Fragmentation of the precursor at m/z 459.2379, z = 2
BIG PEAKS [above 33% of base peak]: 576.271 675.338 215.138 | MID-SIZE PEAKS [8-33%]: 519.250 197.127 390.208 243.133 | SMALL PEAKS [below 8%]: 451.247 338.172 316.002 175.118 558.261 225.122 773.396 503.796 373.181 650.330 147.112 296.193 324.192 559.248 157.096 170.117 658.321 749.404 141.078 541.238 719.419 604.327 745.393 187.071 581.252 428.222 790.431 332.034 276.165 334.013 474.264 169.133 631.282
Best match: EIVGENTR [99%]
Modifications: none | Calculated monoisotopic mass: 916.4614 Da | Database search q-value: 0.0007 | Measured neutral mass: 916.461 Da | Order taken from the database: E1-I2
Ions assigned: int VG at 157.10 | y(1) at 175.12 | int GE at 187.07 | a(2) at 215.14 | b(2)-H2O at 225.12 | b(2) at 243.13 | y(2) at 276.17 | b(3)-H2O at 324.19 | y(6)++ at 338.17 | y(3)-NH3 at 373.18 | y(3) at 390.21 | y(4) at 519.25 | y(5)-H2O at 558.26 | y(5)-NH3 at 559.25 | y(5) at 576.27 | y(6) at 675.34

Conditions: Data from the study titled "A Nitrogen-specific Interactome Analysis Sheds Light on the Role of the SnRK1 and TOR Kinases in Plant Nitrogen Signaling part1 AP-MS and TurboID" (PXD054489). The sample was taken from Arabidopsis thaliana. Sample conditions: strain: PSB-D cell culture; material: cell suspension culture cells. The peptides result from digestion with trypsin. What were the spectra measured on? Q Exactive.